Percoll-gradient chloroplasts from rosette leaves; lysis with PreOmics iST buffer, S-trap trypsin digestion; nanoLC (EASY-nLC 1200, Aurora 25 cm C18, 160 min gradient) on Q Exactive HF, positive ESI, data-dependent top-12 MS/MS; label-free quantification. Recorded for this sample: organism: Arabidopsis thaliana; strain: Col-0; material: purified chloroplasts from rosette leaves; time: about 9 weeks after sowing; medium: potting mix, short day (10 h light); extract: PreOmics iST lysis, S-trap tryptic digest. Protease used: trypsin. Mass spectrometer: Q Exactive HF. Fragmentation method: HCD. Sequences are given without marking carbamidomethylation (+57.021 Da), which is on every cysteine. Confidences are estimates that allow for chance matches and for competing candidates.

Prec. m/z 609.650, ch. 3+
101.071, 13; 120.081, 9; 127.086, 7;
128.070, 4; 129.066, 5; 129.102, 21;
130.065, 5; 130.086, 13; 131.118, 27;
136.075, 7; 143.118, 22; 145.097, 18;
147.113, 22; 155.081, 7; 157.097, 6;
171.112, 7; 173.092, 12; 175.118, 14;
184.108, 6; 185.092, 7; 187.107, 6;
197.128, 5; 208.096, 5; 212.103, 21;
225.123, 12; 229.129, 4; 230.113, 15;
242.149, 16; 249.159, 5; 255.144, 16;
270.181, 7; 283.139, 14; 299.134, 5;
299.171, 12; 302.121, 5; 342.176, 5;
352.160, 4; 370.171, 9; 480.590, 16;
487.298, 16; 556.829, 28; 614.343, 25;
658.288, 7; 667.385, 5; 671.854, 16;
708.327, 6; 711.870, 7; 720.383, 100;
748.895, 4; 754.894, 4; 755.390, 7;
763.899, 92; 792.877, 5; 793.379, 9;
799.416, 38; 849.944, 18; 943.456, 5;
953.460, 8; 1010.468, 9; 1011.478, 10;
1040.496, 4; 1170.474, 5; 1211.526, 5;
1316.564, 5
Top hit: GATASPDDQLRIDQLAR
Chance of being right: 0.99
Modifications: none
Formula: C75H127N25O28
Calculated monoisotopic mass: 1825.9282 Da
Backbone bonds with an ion: 9 of 16
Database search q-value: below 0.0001
Order not shown by the fragments: G1-A2, Q9-D13, Q14-A16
Matched peaks: y12++ 720.383; y13++ 763.899; y14++ 799.416; y9++ 556.829; y10++ 614.343; b3-H2O 212.103; int AT-CO 145.097; y15++ 849.944; int QL 242.149; y11++ 671.854; y4 487.298; b3 230.113; b4-H2O 283.139; y1 175.118; a2 101.071; int AT 173.092; b5-H2O 370.171; int SP 185.092; y13-NH3++ 755.390; int AT-H2O 155.081; y12-NH3++ 711.870; int SP-CO 157.097; b2 129.066; y13-H2O++ 754.894; y2-NH3 229.129